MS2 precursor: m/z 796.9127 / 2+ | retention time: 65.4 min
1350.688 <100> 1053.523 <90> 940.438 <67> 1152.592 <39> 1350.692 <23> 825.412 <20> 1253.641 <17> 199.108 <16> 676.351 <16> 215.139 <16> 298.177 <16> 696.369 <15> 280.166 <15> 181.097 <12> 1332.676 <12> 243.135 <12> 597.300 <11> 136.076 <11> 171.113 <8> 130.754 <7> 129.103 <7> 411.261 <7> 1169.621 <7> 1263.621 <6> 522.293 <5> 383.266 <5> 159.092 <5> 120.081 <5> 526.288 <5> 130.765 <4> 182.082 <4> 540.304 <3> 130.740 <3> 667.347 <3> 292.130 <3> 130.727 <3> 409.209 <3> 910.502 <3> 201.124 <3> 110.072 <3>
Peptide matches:
1. LEPTVIDEVRTGTY (confidence 99%)
PTMs: none; Theoretical neutral mass: 1591.8094 Da; Mass error: +0.9 ppm; Intensity explained: 70%; Cleavages seen: 9 of 13; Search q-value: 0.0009
Annotation:
1053.523: y9
940.438: y8
1152.592: y10
1350.692: y12
825.412: y7
1253.641: y11
199.108: internal-PT
215.139: a2
298.177: internal-PTV
696.369: y6
280.166: internal-PTV-H2O
181.097: internal-PT-H2O
1332.676: y12-H2O
243.135: b2
597.300: y5
136.076: immonium Y
171.113: internal-PT-CO
411.261: internal-PTVI
522.293: b5-H2O
526.288: internal-PTVID
182.082: y1
540.304: b5
201.124: internal-TV

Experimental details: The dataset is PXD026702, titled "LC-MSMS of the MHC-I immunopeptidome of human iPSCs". Sample: Homo sapiens. No protease was used to prepare these peptides. Acquisition was done on Q Exactive HF.